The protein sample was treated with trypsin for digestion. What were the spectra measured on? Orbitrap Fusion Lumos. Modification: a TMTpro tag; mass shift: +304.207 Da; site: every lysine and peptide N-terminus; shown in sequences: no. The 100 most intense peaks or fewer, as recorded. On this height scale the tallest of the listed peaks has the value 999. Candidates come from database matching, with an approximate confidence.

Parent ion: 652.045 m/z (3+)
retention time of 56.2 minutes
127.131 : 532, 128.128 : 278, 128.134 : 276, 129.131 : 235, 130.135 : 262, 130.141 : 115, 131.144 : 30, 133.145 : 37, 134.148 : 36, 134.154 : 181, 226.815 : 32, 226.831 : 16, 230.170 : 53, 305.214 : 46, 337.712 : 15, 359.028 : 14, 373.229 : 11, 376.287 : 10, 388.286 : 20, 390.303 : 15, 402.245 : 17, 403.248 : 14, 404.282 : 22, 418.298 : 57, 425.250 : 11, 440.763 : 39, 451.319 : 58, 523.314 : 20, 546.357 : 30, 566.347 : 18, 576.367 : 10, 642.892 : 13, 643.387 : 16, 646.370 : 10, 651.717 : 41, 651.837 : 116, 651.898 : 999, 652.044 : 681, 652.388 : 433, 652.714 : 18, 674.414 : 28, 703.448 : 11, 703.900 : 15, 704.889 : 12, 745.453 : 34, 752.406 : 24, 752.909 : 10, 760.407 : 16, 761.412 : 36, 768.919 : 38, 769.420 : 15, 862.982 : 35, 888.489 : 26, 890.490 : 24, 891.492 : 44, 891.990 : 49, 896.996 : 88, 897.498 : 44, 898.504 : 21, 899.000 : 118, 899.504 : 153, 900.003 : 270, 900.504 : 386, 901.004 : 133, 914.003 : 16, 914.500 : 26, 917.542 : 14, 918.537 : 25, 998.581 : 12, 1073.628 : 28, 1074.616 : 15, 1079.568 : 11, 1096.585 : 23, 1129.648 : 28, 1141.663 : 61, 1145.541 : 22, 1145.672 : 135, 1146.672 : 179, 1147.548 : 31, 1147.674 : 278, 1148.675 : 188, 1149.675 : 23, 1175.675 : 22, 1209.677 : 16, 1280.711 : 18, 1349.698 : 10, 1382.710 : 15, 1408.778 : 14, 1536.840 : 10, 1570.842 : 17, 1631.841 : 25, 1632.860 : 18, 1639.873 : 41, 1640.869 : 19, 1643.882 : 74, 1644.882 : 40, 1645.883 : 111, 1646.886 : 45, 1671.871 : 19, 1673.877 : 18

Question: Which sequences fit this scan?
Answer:
1. LQQALSETGRDK [0.99]

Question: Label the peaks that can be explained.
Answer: 127.131 = reporter ion, 128.128 = reporter ion, 128.134 = reporter ion, 129.131 = reporter ion, 130.135 = reporter ion, 130.141 = reporter ion, 131.144 = reporter ion, 133.145 = reporter ion, 134.148 = reporter ion, 134.154 = reporter ion, 305.214 = whole tag, 390.303 = a1, 418.298 = b1, 440.763 = y5^2+, 451.319 = y1, 546.357 = b2, 566.347 = y2, 646.370 = parent-NH3^3+, 652.044 = parent^3+, 674.414 = b3, 704.889 = y10^2+, 745.453 = b4, 752.406 = b11^2+, 752.909 = b11^2+ isotope, 760.407 = y11-NH3^2+, 768.919 = y11^2+, 769.420 = y11^2+ isotope, 1074.616 = b7, 1079.568 = y7-NH3, 1096.585 = y7, 1209.677 = y8, 1280.711 = y9, 1408.778 = y10, 1536.840 = y11

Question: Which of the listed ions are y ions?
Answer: y1, y2, y5, y7, y8, y9, y10 and y11.

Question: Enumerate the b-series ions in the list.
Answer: b1, b2, b3, b4, b7 and b11.